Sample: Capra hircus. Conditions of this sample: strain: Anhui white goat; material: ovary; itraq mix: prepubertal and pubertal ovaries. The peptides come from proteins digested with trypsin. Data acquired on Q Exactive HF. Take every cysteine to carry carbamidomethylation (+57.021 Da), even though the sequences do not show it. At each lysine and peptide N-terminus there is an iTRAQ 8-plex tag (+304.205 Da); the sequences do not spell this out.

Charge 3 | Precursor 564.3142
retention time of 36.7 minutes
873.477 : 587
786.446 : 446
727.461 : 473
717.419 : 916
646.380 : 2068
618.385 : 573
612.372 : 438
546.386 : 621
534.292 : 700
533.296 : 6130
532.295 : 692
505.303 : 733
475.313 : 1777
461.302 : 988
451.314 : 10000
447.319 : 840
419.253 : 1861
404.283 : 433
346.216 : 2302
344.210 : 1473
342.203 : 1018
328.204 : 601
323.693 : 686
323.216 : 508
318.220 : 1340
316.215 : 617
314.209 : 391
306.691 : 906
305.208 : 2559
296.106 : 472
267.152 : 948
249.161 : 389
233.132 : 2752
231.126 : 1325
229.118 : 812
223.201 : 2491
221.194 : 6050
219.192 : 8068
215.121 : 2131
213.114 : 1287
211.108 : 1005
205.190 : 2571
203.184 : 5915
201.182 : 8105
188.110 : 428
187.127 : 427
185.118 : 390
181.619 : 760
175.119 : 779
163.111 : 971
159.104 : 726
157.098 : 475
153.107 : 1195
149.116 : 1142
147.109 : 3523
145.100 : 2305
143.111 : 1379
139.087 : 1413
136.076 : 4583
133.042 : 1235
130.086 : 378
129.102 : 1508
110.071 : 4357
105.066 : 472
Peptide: NNLASCYLK, probability 99%
PTMs: only the fixed ones; Theoretical neutral mass: 1689.9334 Da; Precursor mass error: -7.4 ppm; Bonds covered: 6 of 8; Precursor neutral mass: 1689.921 Da; Residues whose order the peaks leave open: S5-C6, Y7-L8
Annotation:
451.314,y1
533.296,b2
136.076,immonium Y
646.380,b3
419.253,b1
133.042,immonium C(cam)
717.419,b4
505.303,a2
546.386,y2-H2O
618.385,a3
727.461,y3